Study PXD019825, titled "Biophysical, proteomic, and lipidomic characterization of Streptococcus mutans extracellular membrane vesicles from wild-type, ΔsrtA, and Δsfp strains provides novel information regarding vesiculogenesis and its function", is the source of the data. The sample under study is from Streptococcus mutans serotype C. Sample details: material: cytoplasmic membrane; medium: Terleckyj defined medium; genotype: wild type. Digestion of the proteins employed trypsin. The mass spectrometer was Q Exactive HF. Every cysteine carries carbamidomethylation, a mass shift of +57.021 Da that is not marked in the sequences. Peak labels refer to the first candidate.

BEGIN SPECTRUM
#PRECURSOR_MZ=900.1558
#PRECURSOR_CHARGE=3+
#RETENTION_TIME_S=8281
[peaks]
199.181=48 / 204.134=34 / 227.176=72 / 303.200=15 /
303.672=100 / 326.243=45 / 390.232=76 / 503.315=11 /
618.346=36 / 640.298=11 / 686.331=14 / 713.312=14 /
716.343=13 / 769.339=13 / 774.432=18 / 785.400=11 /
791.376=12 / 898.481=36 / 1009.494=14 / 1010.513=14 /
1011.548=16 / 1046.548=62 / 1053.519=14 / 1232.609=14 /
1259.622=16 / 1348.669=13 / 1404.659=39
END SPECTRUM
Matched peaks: y2 204.134; y3 303.200; y4 390.232; y5 503.315; y6 618.346; y8 774.432; y11 1046.548; y12 1232.609; y14 1404.659; b2 227.176; b3 326.243; b9 898.481; b10 1011.548; a2 199.181
Rank 1: LIVVTDAEGILGIGDWGTNGVDISVGK
Conf.: very likely
Modifications: none | Calculated mass: 2697.4225 Da | Error: +8.5 ppm | Bond coverage: 13 of 26 | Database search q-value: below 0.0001 | Protein match: Malolactic enzyme (IGS65_008360, A0AAX1K1Q5) | Protein's organism: Streptococcus mutans | Neutral mass: 2697.446 Da | Order taken from the database: V4-G9, L11-I13, G14-D15, G17-N19, G20-V21, G26-K27